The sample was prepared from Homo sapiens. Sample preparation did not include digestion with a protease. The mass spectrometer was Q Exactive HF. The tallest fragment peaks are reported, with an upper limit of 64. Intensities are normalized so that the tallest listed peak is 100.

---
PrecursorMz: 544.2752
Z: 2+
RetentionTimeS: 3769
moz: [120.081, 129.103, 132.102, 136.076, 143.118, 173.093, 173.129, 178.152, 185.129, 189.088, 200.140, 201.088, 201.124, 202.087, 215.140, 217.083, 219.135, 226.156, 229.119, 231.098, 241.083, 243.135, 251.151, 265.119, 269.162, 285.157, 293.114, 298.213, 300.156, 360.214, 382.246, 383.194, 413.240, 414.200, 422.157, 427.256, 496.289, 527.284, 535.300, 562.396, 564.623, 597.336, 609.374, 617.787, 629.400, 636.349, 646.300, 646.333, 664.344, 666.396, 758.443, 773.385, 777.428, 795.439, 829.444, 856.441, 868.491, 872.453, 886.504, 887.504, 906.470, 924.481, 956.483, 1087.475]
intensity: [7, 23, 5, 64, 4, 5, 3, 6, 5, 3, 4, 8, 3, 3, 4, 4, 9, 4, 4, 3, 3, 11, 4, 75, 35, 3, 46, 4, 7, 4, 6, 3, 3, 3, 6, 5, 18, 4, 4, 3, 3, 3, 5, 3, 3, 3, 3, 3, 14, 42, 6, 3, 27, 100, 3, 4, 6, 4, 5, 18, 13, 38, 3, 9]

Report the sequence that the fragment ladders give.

For the precursor at m/z 544.2752 in charge state 2+, the neutral mass is 1086.536 Da.

From the C-terminus, the y series, with water plus one proton (19.018) as its origin:
y1 132.102: +113.084 = L/I
y2 269.162: +137.060 = H
y3 382.246: +113.084 = L/I
y4 496.289: +114.043 = N
y5 609.374: +113.085 = L/I
y6 666.396: +57.022 = G
y7 795.439: +129.043 = E
y8 924.481: +129.042 = E
Last y ion to whole peptide (MH+): 163.06 = Y

Here is the b series, read from the N-terminus and starting from a proton (1.007):
b2 293.114: +292.107 = a gap that fits E + Y (order open)
b3 422.157: +129.043 = E

YEEGINIHL, calculated mass 1086.535 Da, is the peptide that was matched. These steps cannot tell L from I.

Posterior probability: 0.99
Peak assignments: {"y7": 795.439, "a2": 265.119, "immonium Y": 136.076, "b2": 293.114, "y6": 666.396, "y8": 924.481, "y2": 269.162, "y7-H2O": 777.428, "y4": 496.289, "y8-H2O": 906.470, "int. EGI": 300.156, "y3": 382.246, "b3": 422.157, "y1": 132.102, "y5": 609.374, "y2-H2O": 251.151, "int. EGIN": 414.200, "int. GIN": 285.157}